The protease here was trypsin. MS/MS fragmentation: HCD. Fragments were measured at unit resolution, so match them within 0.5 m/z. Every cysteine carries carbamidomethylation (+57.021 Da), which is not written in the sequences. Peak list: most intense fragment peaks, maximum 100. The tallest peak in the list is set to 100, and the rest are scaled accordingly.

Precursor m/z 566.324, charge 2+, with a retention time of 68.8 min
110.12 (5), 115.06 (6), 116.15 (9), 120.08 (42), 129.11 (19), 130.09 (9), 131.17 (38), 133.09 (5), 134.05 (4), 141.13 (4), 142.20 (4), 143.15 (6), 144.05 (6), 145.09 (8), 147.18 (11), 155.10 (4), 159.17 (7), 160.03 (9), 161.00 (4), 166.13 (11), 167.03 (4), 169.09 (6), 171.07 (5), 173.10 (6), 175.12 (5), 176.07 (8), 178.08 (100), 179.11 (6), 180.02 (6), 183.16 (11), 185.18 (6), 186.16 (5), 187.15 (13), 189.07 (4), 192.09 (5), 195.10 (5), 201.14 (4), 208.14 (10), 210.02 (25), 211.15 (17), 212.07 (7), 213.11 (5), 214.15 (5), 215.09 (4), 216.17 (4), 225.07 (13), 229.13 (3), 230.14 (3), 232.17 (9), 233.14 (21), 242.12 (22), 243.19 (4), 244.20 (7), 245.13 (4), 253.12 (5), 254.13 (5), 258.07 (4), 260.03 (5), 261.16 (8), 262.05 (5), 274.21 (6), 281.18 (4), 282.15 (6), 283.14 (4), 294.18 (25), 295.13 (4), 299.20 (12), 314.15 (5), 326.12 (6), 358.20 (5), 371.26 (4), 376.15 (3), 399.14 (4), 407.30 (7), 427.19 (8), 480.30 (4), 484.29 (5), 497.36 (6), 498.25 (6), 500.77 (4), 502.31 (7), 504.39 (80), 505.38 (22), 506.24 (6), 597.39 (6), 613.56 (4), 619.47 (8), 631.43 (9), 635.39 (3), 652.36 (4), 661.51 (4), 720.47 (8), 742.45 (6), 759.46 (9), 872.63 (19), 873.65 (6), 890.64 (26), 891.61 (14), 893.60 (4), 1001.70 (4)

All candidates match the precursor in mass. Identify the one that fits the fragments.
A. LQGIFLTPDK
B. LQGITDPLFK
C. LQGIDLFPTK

Choice B, LQGITDPLFK. How many b and y ions match? 6 for A, 9 for B and 5 for C.

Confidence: fairly confident, 90%
Close rivals: IQGITDPLFK	doubtful, 5%
Assignments (first sequence): 120.08: Imm-F | 129.11: y1-H2O | 147.18: y1 | 214.15: a2 | 225.07: b2-NH3 | 242.12: b2 | 281.18: b3-H2O | 282.15: b3-NH3 | 294.18: y2 | 299.20: b3 | 407.30: y3 | 504.39: y4 | 505.38: y4 M+1 | 619.47: y5 | 720.47: y6 | 890.64: y8 | 891.61: y8 M+1